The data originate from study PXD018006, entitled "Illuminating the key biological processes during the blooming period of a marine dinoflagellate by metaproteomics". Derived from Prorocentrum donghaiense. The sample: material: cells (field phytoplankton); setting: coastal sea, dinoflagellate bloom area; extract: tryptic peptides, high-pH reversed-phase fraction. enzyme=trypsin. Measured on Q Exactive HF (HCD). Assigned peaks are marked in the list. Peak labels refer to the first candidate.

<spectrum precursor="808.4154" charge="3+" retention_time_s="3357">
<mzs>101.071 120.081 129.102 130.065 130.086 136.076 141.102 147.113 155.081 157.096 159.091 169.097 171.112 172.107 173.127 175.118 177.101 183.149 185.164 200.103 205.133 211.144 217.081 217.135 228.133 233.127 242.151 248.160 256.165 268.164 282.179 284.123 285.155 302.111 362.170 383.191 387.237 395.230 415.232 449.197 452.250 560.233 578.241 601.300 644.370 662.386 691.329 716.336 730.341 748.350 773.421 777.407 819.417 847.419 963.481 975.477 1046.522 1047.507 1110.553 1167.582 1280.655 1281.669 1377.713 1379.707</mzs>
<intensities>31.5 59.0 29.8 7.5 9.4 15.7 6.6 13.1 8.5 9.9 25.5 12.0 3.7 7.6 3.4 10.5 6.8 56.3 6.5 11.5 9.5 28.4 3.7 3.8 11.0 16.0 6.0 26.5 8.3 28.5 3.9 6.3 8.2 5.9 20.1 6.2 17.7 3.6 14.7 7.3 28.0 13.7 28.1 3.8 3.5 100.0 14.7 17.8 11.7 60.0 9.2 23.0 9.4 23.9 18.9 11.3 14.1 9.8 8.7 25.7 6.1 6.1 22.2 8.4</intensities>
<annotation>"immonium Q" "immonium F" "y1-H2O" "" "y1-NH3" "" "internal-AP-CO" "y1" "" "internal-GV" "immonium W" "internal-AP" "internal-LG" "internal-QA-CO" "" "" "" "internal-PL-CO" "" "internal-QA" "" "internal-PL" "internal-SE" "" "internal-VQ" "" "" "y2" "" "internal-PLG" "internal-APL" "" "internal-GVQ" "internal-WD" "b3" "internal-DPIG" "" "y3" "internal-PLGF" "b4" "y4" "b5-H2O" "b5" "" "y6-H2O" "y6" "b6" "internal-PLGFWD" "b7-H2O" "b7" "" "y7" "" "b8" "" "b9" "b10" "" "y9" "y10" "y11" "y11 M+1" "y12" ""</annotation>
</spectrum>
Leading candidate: AFE(me)SELGVQAPLGFWDPIGFTK
Estimated confidence: toss-up
Neutral mass: 2422.224 Da